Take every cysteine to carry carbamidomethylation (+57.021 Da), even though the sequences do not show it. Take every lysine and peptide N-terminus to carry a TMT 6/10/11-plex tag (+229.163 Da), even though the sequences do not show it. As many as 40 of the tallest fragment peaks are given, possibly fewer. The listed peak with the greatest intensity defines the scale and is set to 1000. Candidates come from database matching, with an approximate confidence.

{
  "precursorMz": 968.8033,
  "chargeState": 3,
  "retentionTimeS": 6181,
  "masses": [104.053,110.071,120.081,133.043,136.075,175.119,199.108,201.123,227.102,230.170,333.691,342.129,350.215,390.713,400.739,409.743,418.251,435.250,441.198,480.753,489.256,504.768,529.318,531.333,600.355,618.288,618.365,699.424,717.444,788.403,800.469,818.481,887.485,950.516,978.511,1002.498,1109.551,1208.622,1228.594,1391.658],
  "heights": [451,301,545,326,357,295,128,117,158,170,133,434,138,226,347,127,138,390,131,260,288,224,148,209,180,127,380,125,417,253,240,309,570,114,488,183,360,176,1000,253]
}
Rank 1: STLSVTCMVTGFYPEDVAVEWQR
Probability correct: 90%
PTMs: only the fixed ones; Mass error: -5.4 ppm; Intensity explained: 70%; Bonds covered: 13 of 22; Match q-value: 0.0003; Measured neutral mass: 2903.388 Da; Order taken from the database: S1-T2, V5-T6, T10-F12, P14-E15, D16-V17, A18-E20, W21-Q22
Marked peaks: y1 = 175.119 | y3 = 489.256 | y6 = 788.403 | y8 = 1002.498 | y10 = 1228.594 | y11 = 1391.658 | b2 = 418.251 | b3 = 531.333 | b4 = 618.365 | b6 = 818.481 | b7 = 978.511 | b8 = 1109.551 | b9 = 1208.622 | b4-H2O = 600.355 | b5-H2O = 699.424 | b6-H2O = 800.469 | a7 = 950.516 | internal-PE-CO = 199.108 | internal-LS = 201.123 | internal-PE = 227.102 | internal-PED = 342.129 | internal-PEDV = 441.198 | imm(M) = 104.053 | imm(F) = 120.081 | imm(C(cam)) = 133.043 | imm(Y) = 136.075 | cleaved tag = 230.170

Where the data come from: Source organism: Bos taurus. The study asks how the plasma proteome of dairy cows changes during the transition from late pregnancy to early lactation, and whether it differs between over-conditioned (high body condition score) and normal cows. Plasma from 5 cows per group at days -49, +7 and +21 relative to calving was measured by TMT 10plex quantitative proteomics, with a pooled internal standard in each plex. The sample: strain: Holstein; material: blood plasma. Protein digestion was performed with trypsin. The instrument in this experiment was Q Exactive Plus.